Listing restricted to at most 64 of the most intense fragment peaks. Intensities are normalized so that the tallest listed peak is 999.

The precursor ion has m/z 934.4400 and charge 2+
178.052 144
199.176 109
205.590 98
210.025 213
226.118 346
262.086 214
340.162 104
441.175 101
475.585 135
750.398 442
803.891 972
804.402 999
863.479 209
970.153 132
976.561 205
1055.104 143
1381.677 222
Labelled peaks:
y7	750.398
y8	863.479
y9	976.561
y12	1381.677
y14^2	803.891
b2	262.086
internal PQ	226.118
internal PQN	340.162
Call: TC(+57.02)PQNC(+57.02)MLITNTSSLK [0.90]
Mods: carbamidomethylation on C2 and carbamidomethylation on C6
Chemical formula: C75H130N22O27S3
Protein: 3-hydroxyacyl-CoA dehydrogenase (hacd-1, O44608)
Residues: 123-138

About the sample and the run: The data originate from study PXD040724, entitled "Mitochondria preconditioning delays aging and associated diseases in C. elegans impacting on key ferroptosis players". Sample species: Caenorhabditis elegans. Conditions of this sample: material: whole worms; extract: tryptic digest of worm lysate. Protease used: trypsin. Instrument | Q Exactive.